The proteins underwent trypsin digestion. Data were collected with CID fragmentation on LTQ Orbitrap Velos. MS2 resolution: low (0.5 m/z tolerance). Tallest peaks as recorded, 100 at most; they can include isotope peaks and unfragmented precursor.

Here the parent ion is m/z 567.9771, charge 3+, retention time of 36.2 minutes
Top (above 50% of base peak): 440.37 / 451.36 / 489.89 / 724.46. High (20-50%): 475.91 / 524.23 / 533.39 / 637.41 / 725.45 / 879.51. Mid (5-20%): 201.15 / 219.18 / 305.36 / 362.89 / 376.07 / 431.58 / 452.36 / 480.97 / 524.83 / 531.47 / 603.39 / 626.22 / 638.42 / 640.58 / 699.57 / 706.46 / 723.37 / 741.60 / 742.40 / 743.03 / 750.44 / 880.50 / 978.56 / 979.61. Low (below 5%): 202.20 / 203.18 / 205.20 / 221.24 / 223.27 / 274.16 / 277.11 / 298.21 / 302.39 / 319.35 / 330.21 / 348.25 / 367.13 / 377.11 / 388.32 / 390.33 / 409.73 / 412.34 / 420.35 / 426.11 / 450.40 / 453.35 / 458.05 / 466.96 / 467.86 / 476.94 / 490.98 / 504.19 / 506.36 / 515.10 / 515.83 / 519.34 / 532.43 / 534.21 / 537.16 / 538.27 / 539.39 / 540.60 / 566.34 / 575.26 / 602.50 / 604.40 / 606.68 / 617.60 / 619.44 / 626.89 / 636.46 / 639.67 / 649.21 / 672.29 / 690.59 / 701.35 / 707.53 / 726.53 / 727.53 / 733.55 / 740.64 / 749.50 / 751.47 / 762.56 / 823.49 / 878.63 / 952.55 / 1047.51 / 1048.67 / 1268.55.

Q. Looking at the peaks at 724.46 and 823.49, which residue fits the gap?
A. Taking the difference yields 99.03, in agreement with valine (V), residue mass 99.07.

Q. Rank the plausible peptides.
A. (+304.21)-ANLM(+15.99)EVSADK(+304.21) (0.90)

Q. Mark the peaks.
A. 412.34 = y5 2+, 440.37 = b5 2+, 451.36 = y1, 452.36 = y1 13C, 489.89 = b6 2+, 524.23 = b7-H2O 2+, 533.39 = b7 2+, 603.39 = b3, 604.40 = b3 13C, 619.44 = y3-H2O, 637.41 = y3, 638.42 = y3 13C, 706.46 = y4-H2O, 707.53 = y4-H2O 13C, 724.46 = y4, 725.45 = y4 13C, 750.44 = b4, 751.47 = b4 13C, 823.49 = y5, 879.51 = b5, 880.50 = b5 13C, 952.55 = y6, 978.56 = b6, 979.61 = b6 13C

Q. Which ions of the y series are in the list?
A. y1, y3, y4, y5 and y6.

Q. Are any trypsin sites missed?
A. Zero.

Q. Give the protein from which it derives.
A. Lupus La protein homolog (Ssb, P38656, Rattus norvegicus), residues 77 to 86.